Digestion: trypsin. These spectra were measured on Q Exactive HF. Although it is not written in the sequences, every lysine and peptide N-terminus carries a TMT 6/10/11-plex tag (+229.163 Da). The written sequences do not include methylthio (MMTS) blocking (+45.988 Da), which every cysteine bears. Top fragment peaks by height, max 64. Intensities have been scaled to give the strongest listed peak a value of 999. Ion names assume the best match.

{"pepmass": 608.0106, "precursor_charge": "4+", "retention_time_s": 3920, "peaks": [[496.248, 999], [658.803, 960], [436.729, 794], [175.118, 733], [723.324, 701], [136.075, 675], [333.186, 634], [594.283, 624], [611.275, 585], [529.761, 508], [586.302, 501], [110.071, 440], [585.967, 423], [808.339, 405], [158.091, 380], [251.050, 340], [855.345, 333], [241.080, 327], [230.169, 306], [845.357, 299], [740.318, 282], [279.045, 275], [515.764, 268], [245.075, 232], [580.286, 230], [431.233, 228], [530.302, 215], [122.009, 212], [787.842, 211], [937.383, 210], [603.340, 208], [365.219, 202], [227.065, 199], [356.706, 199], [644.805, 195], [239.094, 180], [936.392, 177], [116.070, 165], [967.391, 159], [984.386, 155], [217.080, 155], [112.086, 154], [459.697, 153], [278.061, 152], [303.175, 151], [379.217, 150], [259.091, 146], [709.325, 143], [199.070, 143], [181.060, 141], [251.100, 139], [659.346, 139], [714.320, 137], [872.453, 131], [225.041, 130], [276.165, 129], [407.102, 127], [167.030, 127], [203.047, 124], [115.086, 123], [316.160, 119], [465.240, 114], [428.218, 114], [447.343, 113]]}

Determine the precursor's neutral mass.
Mass (neutral) 2428.013 Da, computed as (m/z − 1.00728) × 4.

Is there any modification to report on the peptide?
No, there is none to report.

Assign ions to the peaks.
y4 (496.248); b9^2+ (658.803); b5^2+ (436.729); y1 (175.118); b10^2+ (723.324); immonium Y (136.075); y3 (333.186); b8^2+ (594.283); y5 (611.275); b7^2+ (529.761); immonium H (110.071); y1-17 (158.091); y7 (855.345); internal EE-18 (241.080); tag ion (230.169); b12^2+ (845.357); y6 (740.318); internal ED (245.075); b11^2+ (787.842); b3-17 (603.340); internal ED-18 (227.065); b14^2+ (967.391); y8 (984.386); internal ED-28 (217.080); immonium R-17 (112.086); b4^2+ (379.217); internal EE (259.091); b10-18^2+ (714.320); b5 (872.453); y2 (276.165); y3-17 (316.160); b6^2+ (465.240); b5-17^2+ (428.218)

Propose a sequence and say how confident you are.
#1 RFSHDGEEEEEDEDYGTR (0.99)

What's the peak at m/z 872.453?
Peak at m/z 872.453, assigned b5: the first 5 residues (RFSHD), charge 1+.

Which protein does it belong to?
Zinc finger CCCH domain-containing protein 14 (Zc3h14, Q8BJ05, Mus musculus), residues 307 to 324; the same sequence is also encoded elsewhere (other genes: 2).

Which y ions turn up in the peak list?
y1, y2, y3, y4, y5, y6, y7 and y8.

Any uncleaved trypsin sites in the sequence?
1 (after R1).